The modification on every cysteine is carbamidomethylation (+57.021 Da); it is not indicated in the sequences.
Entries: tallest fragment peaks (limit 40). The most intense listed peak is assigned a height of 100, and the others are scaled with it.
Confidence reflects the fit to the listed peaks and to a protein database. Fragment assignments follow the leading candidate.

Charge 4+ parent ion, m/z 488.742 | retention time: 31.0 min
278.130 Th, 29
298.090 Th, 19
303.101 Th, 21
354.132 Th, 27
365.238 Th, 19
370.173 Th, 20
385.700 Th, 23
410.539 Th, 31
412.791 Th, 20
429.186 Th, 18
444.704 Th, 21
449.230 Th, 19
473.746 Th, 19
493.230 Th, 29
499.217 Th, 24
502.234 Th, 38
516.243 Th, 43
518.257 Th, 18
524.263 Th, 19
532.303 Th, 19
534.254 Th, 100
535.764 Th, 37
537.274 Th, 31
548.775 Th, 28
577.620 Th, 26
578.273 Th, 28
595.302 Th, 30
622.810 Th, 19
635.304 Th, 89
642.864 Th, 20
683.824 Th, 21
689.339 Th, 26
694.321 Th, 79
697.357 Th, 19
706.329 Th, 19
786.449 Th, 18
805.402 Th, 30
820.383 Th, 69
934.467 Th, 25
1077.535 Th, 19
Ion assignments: y4 at 534.254, y5 +T at 635.304, y6 +A at 706.329, y7 +N at 820.383, y9++ +HI at 535.764, y4-H2O at 516.243
Rank 1: WCLIHATHINATETER
Chance of being right: 0.90
Chemical formula: C84H130N26O26S | Calculated mass: 1950.9370 Da | Share of listed intensity explained: 30% | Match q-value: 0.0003 | Neutral mass: 1950.939 Da

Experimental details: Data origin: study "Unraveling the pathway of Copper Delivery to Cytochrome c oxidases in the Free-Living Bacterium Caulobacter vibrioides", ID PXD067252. Taxon: Caulobacter vibrioides NA1000. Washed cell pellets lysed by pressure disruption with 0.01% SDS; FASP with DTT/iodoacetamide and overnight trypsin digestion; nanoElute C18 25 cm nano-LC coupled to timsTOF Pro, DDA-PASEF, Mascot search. Conditions of this sample: strain: NA1000; material: whole cells. Digestion was done with trypsin. Spectra from timsTOF Pro.